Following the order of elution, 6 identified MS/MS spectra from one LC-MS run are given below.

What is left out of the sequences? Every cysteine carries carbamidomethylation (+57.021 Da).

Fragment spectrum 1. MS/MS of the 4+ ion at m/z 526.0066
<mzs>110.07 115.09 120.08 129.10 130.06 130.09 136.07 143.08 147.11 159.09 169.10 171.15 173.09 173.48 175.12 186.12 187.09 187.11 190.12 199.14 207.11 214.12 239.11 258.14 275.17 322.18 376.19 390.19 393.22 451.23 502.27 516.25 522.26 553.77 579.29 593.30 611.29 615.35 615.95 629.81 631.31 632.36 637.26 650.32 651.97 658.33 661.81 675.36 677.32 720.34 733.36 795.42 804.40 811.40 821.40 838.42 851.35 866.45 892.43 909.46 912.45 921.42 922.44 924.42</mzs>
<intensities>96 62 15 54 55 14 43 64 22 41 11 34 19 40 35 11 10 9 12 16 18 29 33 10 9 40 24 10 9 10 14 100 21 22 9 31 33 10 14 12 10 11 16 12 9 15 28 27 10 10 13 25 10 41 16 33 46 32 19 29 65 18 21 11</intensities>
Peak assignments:
y1+: 147.11
y2+: 275.17
y7+: 921.42
y9++: 553.77
y10++: 611.29
y11++: 661.81
y15+++: 615.95
y17+++: 677.32
b2+: 143.08
b4+: 393.22
b5+: 522.26
b6+: 593.30
b7++: 390.19
y1-H2O+: 129.10
y1-NH3+: 130.09
y2-NH3+: 258.14
y10-CH4SO++: 579.29
y11-CH4SO++: 629.81
a2+: 115.09
AIH internal: 322.18
AIHE internal: 451.23
imm. H: 110.07
imm. W: 159.09
Top candidate: AAIHEAWTDGKEEM[+15.9949]LQQK 99%
Share of listed intensity explained: 39%
Protein: Alpha-actinin-1 (H4Q32_009431, A0ABQ8M520)
Residues whose order the peaks leave open: G10-K11, E12-Q16

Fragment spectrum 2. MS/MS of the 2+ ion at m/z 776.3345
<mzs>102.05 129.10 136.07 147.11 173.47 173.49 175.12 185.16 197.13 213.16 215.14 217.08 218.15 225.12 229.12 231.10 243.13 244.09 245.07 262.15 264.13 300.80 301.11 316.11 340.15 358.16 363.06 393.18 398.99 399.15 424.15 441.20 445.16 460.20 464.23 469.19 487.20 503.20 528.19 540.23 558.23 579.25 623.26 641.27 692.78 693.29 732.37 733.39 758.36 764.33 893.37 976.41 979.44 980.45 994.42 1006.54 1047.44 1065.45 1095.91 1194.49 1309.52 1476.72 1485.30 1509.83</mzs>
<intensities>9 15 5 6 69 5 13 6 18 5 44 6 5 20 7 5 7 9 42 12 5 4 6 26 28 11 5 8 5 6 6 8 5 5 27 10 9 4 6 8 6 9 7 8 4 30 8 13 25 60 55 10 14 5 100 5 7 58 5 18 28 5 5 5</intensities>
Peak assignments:
y1+: 175.12
y2+: 262.15
y3+: 393.18
y4+: 464.23
y5+: 579.25
y6+: 693.29
y7+: 764.33
y8+: 893.37
y9+: 994.42
y10+: 1065.45
y11+: 1194.49
y12+: 1309.52
b2+: 243.13
b3+: 358.16
b4+: 487.20
b5+: 558.23
y9-H2O+: 976.41
y10-H2O+: 1047.44
b2-H2O+: 225.12
b3-H2O+: 340.15
b4-H2O+: 469.19
b5-H2O+: 540.23
b6-H2O+: 641.27
a1+: 102.05
a2+: 215.14
DE-CO internal: 217.08
LD internal: 229.12
TE internal: 231.10
DE internal: 245.07
AND internal: 301.11
DEA internal: 316.11
Top candidate: ELDEATEANDAMSR 99%
Share of listed intensity explained: 69%
Protein: Myosin-11-like isoform X1 (ROHU_015601, A0A498NNZ3)
Residues whose order the peaks leave open: E1-L2

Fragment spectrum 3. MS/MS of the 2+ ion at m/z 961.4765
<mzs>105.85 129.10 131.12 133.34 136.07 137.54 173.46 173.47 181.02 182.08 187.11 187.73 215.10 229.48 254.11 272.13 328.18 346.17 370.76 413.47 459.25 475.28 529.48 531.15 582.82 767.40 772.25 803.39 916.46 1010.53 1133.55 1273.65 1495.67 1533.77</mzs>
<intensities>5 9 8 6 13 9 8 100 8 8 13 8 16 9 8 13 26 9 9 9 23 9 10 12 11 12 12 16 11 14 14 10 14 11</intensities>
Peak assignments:
y4+: 459.25
y7+: 803.39
y8+: 916.46
y13+: 1495.67
b2+: 215.10
b3+: 328.18
y1-H2O+: 129.10
a2+: 187.11
imm. Y: 136.07
Top candidate: DVLVTGEYEISEQPNTK 90%
Share of listed intensity explained: 30%
Residues whose order the peaks leave open: D1-V2, T5-E9, S11-Q13, P14-K17

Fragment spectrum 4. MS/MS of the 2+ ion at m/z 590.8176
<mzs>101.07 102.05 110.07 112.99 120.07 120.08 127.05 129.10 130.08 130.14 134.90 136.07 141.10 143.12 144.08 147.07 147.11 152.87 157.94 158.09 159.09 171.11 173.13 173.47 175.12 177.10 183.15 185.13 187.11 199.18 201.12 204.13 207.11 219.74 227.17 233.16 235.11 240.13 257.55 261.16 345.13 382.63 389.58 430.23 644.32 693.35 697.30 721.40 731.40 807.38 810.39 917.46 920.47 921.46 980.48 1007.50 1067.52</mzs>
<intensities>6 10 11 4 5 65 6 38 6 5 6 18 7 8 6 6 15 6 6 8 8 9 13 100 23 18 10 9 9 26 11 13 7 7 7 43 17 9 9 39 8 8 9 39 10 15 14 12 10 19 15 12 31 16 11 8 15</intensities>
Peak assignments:
y1+: 147.11
y2+: 204.13
y4+: 430.23
y6+: 644.32
y7+: 807.38
y8+: 920.47
y9+: 1067.52
b2+: 261.16
y1-H2O+: 129.10
y1-NH3+: 130.08
y2-NH3+: 187.11
a2+: 233.16
imm. E: 102.05
imm. F: 120.08
imm. Y: 136.07
Top candidate: LFLYDVPEGK 99%
Share of listed intensity explained: 42%
Residues whose order the peaks leave open: D5-V6, P7-E8

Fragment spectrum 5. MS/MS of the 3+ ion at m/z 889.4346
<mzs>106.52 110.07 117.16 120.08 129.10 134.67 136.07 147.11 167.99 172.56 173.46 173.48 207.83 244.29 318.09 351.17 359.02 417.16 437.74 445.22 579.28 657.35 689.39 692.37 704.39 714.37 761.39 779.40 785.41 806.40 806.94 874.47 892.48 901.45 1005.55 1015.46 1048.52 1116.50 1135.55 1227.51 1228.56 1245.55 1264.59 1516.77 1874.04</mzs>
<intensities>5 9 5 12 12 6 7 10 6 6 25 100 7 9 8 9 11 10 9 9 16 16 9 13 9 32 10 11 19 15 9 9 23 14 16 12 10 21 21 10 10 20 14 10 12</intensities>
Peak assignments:
y1+: 147.11
y6+: 657.35
y7+: 714.37
y8+: 785.41
y10+: 1015.46
y11+: 1116.50
y12+: 1245.55
b3+: 351.17
b5+: 579.28
b6+: 692.37
b7+: 779.40
b8+: 892.48
b9+: 1005.55
y1-H2O+: 129.10
b7-H2O+: 761.39
b8-H2O+: 874.47
b8-H2O++: 437.74
SDD internal: 318.09
SDDV internal: 417.16
imm. H: 110.07
Top candidate: HNVEVLSLLSDDVETDDAGPGENLK 90%
Share of listed intensity explained: 45%
Protein: Eukaryotic peptide chain release factor GTP-binding subunit ERF3A-like protein (ROHU_015824, A0A498NM51)
Residues whose order the peaks leave open: H1-V3, E4-V5, S10-V13, P20-L24

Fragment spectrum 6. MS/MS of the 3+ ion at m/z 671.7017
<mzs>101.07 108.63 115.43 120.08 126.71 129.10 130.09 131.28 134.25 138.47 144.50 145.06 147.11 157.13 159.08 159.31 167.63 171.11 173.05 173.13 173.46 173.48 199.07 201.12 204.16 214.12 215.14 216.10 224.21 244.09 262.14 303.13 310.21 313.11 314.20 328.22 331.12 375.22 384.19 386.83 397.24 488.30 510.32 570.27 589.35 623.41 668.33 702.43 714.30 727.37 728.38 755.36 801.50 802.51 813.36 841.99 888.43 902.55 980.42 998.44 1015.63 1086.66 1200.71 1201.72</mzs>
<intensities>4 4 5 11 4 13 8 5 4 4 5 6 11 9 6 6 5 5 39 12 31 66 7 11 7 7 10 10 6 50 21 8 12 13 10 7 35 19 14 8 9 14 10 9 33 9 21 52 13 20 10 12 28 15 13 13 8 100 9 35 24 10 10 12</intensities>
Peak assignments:
y1+: 147.11
y2+: 262.14
y3+: 375.22
y4+: 488.30
y5+: 589.35
y6+: 702.43
y7+: 801.50
y8+: 902.55
y9+: 1015.63
y10+: 1086.66
y11+: 1200.71
y16++: 841.99
b2+: 173.05
b3+: 244.09
b4+: 331.12
b8+: 714.30
b9+: 813.36
b11+: 998.44
y1-H2O+: 129.10
y1-NH3+: 130.09
b4-H2O+: 313.11
b11-H2O+: 980.42
a2+: 145.06
a3+: 216.10
a4+: 303.13
AS internal: 159.08
TV-CO internal: 173.13
TV internal: 201.12
VN internal: 214.12
IT internal: 215.14
ITV internal: 314.20
PTGQ internal: 384.19
imm. Q: 101.07
y11+ isotope: 1201.72
Top candidate: DGASPTGQVNAITVLTLLDK 99%
Share of listed intensity explained: 67%
Protein: Serum deprivation-response-like protein (ROHU_015593, A0A498NNQ1)
Residues whose order the peaks leave open: D1-G2, P5-Q8

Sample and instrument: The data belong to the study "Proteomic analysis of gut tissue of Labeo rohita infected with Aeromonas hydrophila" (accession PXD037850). The sample under study is from Labeo rohita. SDS lysis, FASP trypsin digestion, C18 tip cleanup; 1 ug peptides on Easy-nLC 1200 with Orbitrap Fusion, 120 min gradient, DDA, label-free quantification. Enzymatic digestion was performed using trypsin. Spectra from Orbitrap Fusion, fragmentation method HCD.